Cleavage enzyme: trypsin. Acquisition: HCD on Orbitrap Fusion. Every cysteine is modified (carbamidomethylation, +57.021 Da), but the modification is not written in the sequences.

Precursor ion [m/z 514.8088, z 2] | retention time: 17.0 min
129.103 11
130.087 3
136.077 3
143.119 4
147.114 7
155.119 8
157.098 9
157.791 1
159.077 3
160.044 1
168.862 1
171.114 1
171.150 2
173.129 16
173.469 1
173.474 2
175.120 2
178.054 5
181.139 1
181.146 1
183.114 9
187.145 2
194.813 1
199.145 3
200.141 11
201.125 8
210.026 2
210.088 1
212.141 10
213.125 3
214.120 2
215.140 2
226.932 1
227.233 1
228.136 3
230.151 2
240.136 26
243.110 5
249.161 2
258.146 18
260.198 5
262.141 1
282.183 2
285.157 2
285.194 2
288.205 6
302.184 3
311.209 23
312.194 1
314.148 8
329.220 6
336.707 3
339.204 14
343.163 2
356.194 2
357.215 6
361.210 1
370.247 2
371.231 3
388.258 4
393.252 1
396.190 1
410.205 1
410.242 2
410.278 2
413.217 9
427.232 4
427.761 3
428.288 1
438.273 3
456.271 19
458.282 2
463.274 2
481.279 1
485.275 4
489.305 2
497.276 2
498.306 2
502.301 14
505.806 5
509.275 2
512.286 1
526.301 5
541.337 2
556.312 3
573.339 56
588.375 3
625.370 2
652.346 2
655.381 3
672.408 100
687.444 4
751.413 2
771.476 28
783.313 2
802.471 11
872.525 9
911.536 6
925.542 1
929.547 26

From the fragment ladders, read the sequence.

Precursor m/z 514.8088 at 2+ works out to 1027.603 Da neutral mass.

The y-ion series, read from the C-terminus, with a start of 19.018 (water plus a proton):
y1 147.114: +128.096 = K
y2 260.198: +113.084 = L/I
y3 388.258: +128.060 = Q
y4 502.301: +114.043 = N
y5 573.339: +71.038 = A
y6 672.408: +99.069 = V
y7 771.476: +99.068 = V
y8 872.525: +101.049 = T
y9 929.547: +57.022 = G
Interval from the last y ion to the full peptide (MH+): 99.06 = V

b-ion ladder, read starting at the N-terminus, from a single proton (1.007):
b? 157.098: +156.091 = maybe R, or G + V; order not shown
b? 258.146: +101.048 = T
b? 357.215: +99.069 = V

Assigned peptide VGTVVANQIK, theoretical mass 1027.603 Da. These steps cannot tell L from I.

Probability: 0.99
Peak annotations: a2 129.103, y1-NH3 130.087, internal VA-CO 143.119, y1 147.114, b2 157.098, internal GT 159.077, internal VA 171.114, internal VV-CO 171.150, internal TV-CO 173.129, internal TV-H2O 183.114, internal VV 199.145, internal TV 201.125, a3 230.151, b3-H2O 240.136, internal NQ 243.110, b3 258.146, y2 260.198, internal VAN 285.157, internal ANQ 314.148, a4 329.220, y6²⁺ 336.707, b4-H2O 339.204, internal NQI 356.194, b4 357.215, y3-H2O 370.247, y3-NH3 371.231, y3 388.258, internal VANQ 413.217, internal ANQI 427.232, y8-H2O²⁺ 427.761, b5-H2O 438.273, y9-H2O²⁺ 456.271, y4-NH3 485.275, y4 502.301, parent-H2O²⁺ 505.806, y5-NH3 556.312, y5 573.339, y6-NH3 655.381, y6 672.408, b8-H2O 751.413, y7 771.476, y8 872.525, y9-H2O 911.536, y9 929.547